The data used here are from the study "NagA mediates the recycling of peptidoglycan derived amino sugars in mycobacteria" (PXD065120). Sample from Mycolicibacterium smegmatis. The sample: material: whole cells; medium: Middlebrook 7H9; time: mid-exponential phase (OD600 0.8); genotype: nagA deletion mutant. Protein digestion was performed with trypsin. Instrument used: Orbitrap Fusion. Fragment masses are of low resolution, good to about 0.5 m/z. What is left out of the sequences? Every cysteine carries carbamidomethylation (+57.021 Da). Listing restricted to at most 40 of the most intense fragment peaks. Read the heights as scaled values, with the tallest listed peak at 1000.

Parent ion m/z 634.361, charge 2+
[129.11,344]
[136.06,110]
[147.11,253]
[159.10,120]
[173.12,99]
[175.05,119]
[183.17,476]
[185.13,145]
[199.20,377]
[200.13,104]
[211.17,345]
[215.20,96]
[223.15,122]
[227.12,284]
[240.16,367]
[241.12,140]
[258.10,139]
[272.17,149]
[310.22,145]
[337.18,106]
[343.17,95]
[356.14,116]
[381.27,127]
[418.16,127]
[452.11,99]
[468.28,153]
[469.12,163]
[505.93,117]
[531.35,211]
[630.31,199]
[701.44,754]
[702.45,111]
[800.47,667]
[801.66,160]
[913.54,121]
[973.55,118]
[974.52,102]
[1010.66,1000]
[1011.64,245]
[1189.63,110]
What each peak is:
1010.66 → y(9)
701.44 → y(6)
800.47 → y(7)
240.16 → b(2)-H2O
1011.64 → y(9) 13C
531.35 → y(4)
630.31 → y(5)
801.66 → y(7) 13C
468.28 → b(4)
258.10 → b(2)
418.16 → y(3)
913.54 → y(8)
159.10 → W immonium
175.05 → y(1)
505.93 → y(9)++
702.45 → y(6) 13C
337.18 → b(3)-H2O
215.20 → y(2)-NH3
What it could be:
1) EQPLVAVLWGR [0.99]
PTMs: none
Calculated monoisotopic mass: 1266.7085 Da
Backbone bonds with an ion: 8 of 10
Measured neutral mass: 1266.707 Da